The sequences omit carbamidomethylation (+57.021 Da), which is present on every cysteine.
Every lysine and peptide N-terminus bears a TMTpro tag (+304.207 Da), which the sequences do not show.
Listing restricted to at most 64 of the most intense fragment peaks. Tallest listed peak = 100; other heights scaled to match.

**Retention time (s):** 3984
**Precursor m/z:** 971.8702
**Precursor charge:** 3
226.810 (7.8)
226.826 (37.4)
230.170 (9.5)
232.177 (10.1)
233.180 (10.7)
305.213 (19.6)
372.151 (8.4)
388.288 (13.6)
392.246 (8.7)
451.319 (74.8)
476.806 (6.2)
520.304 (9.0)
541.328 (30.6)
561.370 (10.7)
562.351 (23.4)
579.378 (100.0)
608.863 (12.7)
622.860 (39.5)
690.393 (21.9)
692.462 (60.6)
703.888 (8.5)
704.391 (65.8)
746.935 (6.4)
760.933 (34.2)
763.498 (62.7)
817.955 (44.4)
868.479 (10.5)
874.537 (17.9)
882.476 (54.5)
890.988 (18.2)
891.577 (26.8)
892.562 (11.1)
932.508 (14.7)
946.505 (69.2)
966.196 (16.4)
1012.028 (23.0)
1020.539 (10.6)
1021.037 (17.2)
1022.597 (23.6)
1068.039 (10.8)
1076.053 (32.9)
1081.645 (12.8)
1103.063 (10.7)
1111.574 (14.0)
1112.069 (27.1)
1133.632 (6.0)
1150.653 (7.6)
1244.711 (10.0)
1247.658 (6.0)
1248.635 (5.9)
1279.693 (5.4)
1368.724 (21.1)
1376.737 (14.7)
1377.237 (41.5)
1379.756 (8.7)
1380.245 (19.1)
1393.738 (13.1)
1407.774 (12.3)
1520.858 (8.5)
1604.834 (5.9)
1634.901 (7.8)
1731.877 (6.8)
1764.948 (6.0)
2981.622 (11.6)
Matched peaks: y1 451.319; y2 579.378; y3 692.462; y4 763.498; y6 1022.597; y7 1150.653; y8 1279.693; y9 1393.738; b1 392.246; b2 520.304; b3^2+ 476.806; b4 1081.645; b4^2+ 541.328; b5 1244.711; b5^2+ 622.860; b6 1407.774; b6^2+ 704.391; b7 1520.858; b7^2+ 760.933; b8 1634.901; b8^2+ 817.955; b9^2+ 882.476; b10^2+ 946.505; b11^2+ 1012.028; b12^2+ 1076.053; b13^2+ 1111.574; y2-H2O 561.370; y2-NH3 562.351; y5-NH3 874.537; y7-NH3 1133.632; b13-NH3^2+ 1103.063; p-NH3^3+ 966.196; internal NEQ 372.151; tag ion 305.213; b13^2+ iso1 1112.069
Candidate peptides:
#1 SQKEYYLNEQMQAIQK: very high
Modified residues: only the fixed ones; Elemental formula: C111[13C]21H212N26[15N]6O38S; Calculated mass: 2912.5888 Da; Cleavages seen: 15 of 15; Taxon: Bdellovibrio bacteriovorus; Residues the ladder does not order: none

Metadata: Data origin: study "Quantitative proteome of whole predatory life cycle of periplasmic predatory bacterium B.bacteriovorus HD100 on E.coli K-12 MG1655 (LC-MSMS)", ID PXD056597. The origin of the sample is Bdellovibrio bacteriovorus HD100. Recorded for this sample: strain: HD100 and K-12 MG1655; material: cell pellet; genotype: wild type; medium: Ca/HEPES buffer. For digestion, trypsin was used. Instrument for these spectra: Orbitrap Fusion Lumos.